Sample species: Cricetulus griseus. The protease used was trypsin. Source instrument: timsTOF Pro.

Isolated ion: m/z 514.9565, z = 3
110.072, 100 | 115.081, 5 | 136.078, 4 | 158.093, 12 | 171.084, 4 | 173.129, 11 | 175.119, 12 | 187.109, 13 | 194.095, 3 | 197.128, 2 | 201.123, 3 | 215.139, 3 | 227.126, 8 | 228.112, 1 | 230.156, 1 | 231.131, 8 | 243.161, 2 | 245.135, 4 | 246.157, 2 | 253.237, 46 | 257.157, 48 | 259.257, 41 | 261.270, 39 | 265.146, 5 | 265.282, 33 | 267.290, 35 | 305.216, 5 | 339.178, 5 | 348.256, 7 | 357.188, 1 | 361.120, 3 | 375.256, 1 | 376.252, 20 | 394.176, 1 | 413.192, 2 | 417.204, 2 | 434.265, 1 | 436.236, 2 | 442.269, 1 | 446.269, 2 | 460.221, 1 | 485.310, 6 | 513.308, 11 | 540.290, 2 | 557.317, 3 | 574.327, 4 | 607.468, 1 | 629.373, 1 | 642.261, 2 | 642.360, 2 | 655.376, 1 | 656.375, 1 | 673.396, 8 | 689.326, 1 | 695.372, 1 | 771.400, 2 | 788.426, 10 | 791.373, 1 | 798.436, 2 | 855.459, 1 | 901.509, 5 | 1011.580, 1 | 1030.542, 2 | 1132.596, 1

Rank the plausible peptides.
(+304.21)-AHEIDVQSIAR (99%)

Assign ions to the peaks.
110.072 H immonium, 257.157 b2^2, 376.252 b1, 175.119 y1, 158.093 y1-17, 513.308 b2, 173.129 int SI-28, 788.426 y7, 673.396 y6, 348.256 a1, 485.310 a2, 901.509 y8, 305.216 whole tag, 574.327 y5, 201.123 int SI, 246.157 y2, 1030.542 y9, 771.400 y7-17, 540.290 b7-18^2, 446.269 y4, 642.360 b3, 656.375 y6-17, 655.376 y6-18

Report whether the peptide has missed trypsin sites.
None.

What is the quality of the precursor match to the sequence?
Taking 514.9568 as the calculated m/z, the error equals -0.6 ppm.

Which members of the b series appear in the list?
b1, b2 and b3.

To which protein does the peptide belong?
Kinesin-like protein KIF15 (H671_4g13212, A0A061I2E3), residues 590 to 600 (shared; other genes: 2).